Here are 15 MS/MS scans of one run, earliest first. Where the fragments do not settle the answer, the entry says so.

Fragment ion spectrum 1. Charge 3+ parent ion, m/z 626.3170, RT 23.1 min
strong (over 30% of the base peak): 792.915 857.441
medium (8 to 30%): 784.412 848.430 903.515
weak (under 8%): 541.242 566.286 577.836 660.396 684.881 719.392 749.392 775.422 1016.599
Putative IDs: {"YESENTHLKDELLSAK": "confident, 99%"}
Precursor error: +4.1 ppm
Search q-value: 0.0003
Order taken from the database: N5-H7, E11-K16
Labelled peaks: 660.396 (y6), 684.881 (y12 2+), 749.392 (y13 2+), 775.422 (y7), 784.412 (y14-NH3 2+), 792.915 (y14 2+), 848.430 (y15-H2O 2+), 857.441 (y15 2+), 903.515 (y8), 1016.599 (y9)

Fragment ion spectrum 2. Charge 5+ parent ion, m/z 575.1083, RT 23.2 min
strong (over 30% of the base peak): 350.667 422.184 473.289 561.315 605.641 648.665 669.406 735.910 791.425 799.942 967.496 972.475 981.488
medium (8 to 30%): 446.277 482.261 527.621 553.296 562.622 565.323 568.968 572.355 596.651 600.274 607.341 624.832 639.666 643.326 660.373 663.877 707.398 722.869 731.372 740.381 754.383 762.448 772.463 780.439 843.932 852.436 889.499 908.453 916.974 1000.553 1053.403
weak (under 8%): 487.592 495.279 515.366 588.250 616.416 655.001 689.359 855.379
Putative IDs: {"QNHTYRPNRPLTPQEELQPVGQIR": "probable, 90%"}
Precursor error: +5.3 ppm
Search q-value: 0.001
Order taken from the database: Q1-L11, T12-Q14, L17-Q18, G21-R24
Labelled peaks: 473.289 (y4), 572.355 (y5), 669.406 (y6), 689.359 (b11 2+), 731.372 (b12-NH3 2+), 780.439 (y7-NH3), 843.932 (b14-NH3 2+), 852.436 (b14 2+), 908.453 (b15-NH3 2+), 916.974 (b15 2+), 972.475 (b16-H2O 2+), 981.488 (b16 2+)

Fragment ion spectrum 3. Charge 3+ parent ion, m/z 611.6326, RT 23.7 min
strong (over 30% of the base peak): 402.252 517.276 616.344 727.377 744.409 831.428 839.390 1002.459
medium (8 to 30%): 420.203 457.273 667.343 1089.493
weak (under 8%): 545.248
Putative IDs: {"LLHSDTGDYSQVDLNR": "probable, 90%"}
Precursor error: +3.2 ppm
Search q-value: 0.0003
Order taken from the database: L1-T6, G7-D8, L14-R16
Labelled peaks: 402.252 (y3), 420.203 (b8 2+), 517.276 (y4), 545.248 (b10 2+), 616.344 (y5), 667.343 (b6), 727.377 (y6-NH3), 744.409 (y6), 831.428 (y7), 839.390 (b8), 1002.459 (b9), 1089.493 (b10)

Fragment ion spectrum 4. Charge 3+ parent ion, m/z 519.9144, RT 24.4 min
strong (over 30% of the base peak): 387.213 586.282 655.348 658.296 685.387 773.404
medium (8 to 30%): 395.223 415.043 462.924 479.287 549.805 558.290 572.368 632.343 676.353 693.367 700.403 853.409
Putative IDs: {"ELGSSEYHPYFTK": "probable, 90%"}
Precursor error: +4.3 ppm
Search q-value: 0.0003
Order taken from the database: E1-L2, G3-S4, S5-H8, F11-K13
Labelled peaks: 395.223 (y3), 558.290 (y4), 586.282 (y9 2+), 655.348 (y5), 658.296 (y11 2+)

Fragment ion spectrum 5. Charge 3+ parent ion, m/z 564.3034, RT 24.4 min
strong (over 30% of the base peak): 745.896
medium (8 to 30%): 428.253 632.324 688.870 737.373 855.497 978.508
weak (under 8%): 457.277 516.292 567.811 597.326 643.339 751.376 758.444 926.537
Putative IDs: {"SLNIERPTYTNLNR": "probable, 90%"}
Precursor error: +5.0 ppm
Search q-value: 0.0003
Order taken from the database: S1-L2, P7-T10, N11-R14
Labelled peaks: 428.253 (b4), 516.292 (y4), 567.811 (y9 2+), 632.324 (y10 2+), 688.870 (y11 2+), 737.373 (y12-NH3 2+), 745.896 (y12 2+), 978.508 (y8)

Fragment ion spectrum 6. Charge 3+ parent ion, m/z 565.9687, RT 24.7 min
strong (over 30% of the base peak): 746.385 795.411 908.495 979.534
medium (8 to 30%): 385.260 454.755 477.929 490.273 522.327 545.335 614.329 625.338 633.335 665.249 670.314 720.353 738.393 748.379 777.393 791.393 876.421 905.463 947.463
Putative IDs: {"TVM[Oxidation]VGNVALGSEHPIR": "probable, 90%"}
Precursor error: +4.1 ppm
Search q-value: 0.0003
Order taken from the database: T1-V2, M3-V4, G5-V7, S11-H13, P14-R16
Labelled peaks: 385.260 (y3), 454.755 (y8 2+), 490.273 (y9 2+), 625.338 (y12 2+), 738.393 (y6), 748.379 (y14 2+), 777.393 (y7-H2O), 795.411 (y7), 908.495 (y8), 979.534 (y9)

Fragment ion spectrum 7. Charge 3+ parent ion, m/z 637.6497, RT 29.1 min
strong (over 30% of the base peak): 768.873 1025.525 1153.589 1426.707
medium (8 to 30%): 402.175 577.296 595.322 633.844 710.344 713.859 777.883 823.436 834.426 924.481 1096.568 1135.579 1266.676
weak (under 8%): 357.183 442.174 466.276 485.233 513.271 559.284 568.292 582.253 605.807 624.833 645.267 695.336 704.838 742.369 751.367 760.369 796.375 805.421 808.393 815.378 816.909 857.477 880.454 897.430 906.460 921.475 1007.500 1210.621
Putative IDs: {"NIESKEGQGEEYIKMR": "probable, 90%"}
Precursor error: +3.6 ppm
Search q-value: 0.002
Order taken from the database: N1-E3, S4-E6, G9-R16
Labelled peaks: 357.183 (b3), 513.271 (y8 2+), 568.292 (y9-H2O 2+), 577.296 (y9 2+), 605.807 (y10 2+), 1025.525 (y8), 1135.579 (y9-H2O), 1153.589 (y9)

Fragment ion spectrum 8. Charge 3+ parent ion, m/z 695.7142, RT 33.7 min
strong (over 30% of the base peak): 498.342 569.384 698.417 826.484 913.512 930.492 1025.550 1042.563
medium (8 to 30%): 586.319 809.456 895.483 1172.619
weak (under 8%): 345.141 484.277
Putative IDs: {"SKLQELGSSLESQEAPLLR": "probable, 90%"}
Precursor error: +4.5 ppm
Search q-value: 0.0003
Order taken from the database: S1-E5, L6-S9, P16-R19
Labelled peaks: 345.141 (internal ESQ), 484.277 (internal LQEL), 498.342 (y4), 569.384 (y5), 586.319 (b5), 698.417 (y6), 809.456 (y7-NH3), 826.484 (y7), 913.512 (y8), 930.492 (b9), 1025.550 (b10-H2O), 1042.563 (y9), 1172.619 (b11)

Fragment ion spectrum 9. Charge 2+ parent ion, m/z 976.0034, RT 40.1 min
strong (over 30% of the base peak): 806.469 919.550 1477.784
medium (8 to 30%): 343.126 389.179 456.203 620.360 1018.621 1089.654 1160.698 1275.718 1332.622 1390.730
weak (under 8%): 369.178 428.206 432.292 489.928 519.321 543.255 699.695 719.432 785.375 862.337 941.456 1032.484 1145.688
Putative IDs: {"DASSLSDDAAVLSVTSTLAK": "confident, 99%"}
Precursor error: +6.6 ppm
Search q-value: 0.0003
Order taken from the database: D1-L5, S16-K20
Labelled peaks: 343.126 (b4-H2O), 456.203 (b5-H2O), 519.321 (y5), 620.360 (y6), 719.432 (y7), 806.469 (y8), 862.337 (b9), 919.550 (y9), 1018.621 (y10), 1089.654 (y11), 1160.698 (y12), 1275.718 (y13), 1390.730 (y14), 1477.784 (y15)

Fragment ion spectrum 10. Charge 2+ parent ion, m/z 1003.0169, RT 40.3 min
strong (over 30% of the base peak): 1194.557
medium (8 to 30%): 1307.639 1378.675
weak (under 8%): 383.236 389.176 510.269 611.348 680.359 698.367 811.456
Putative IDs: {"SIDPTLALPWAGSADTYAR": "possible, 60%"}
Labelled peaks: 510.269 (y4), 680.359 (b7-H2O), 698.367 (b7), 811.456 (b8), 1194.557 (y11), 1307.639 (y12), 1378.675 (y13)

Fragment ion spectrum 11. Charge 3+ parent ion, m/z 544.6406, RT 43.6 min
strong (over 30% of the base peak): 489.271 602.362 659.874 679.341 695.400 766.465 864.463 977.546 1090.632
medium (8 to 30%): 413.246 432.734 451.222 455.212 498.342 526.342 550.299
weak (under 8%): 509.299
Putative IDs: {"EIGELIAKAM[Oxidation]EKVGK": "probable, 90%"}
Precursor error: +2.2 ppm
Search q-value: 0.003
Order taken from the database: E1-I2, G3-E4, A7-K15
Labelled peaks: 489.271 (y9 2+), 602.362 (y11 2+), 695.400 (y13 2+), 977.546 (y9), 1090.632 (y10)

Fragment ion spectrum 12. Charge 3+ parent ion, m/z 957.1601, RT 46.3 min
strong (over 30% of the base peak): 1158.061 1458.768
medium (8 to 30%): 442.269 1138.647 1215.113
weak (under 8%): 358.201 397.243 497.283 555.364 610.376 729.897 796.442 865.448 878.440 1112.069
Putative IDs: {"ATGVLLPGDDIGSDSFWQLTWLHVNK": "possible, 60%"}
Labelled peaks: 442.269 (b5), 497.283 (y4), 610.376 (y5), 796.442 (y6), 1138.647 (y9), 1158.061 (y20 2+)

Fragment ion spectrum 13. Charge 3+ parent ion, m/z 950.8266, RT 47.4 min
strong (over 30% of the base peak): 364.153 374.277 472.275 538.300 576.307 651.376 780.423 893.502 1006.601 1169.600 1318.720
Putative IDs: {"YAEIVQDSPAQAEINNTLLELYLSR": "probable, 90%"}
Precursor error: +4.7 ppm
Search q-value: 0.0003
Order taken from the database: Y1-E3, I4-V5, Q6-T17, Y22-R25
Labelled peaks: 364.153 (b3), 538.300 (y4), 576.307 (b5), 651.376 (y5), 780.423 (y6), 893.502 (y7), 1006.601 (y8), 1318.720 (y11-NH3)

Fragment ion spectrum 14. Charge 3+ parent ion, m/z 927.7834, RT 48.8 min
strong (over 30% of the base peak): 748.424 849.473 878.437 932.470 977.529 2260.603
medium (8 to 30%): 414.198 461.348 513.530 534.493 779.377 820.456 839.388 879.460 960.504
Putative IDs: {"DGQIFDLWENVDADSVQTPLEVYK": "possible, 60%"}
Labelled peaks: 414.198 (b4), 748.424 (y6), 849.473 (y7), 960.504 (y8-NH3), 977.529 (y8)

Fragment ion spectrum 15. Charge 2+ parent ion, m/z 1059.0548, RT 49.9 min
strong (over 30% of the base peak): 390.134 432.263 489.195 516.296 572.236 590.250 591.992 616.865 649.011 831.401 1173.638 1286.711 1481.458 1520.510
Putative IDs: {"[Acetyl]-AM[Oxidation]EVTQLLINAQSIDGTVR": "probable, 90%"}
Precursor error: +5.5 ppm
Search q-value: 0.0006
Order taken from the database: A1-E3, Q6-L7, I9-D15, G16-R19
Labelled peaks: 390.134 (b3), 432.263 (y4), 489.195 (b4), 572.236 (b5-H2O), 590.250 (b5), 831.401 (b7), 1173.638 (y11), 1286.711 (y12)

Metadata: The sample comes from Arabidopsis thaliana. The digesting enzyme was trypsin. Instrument: Q Exactive.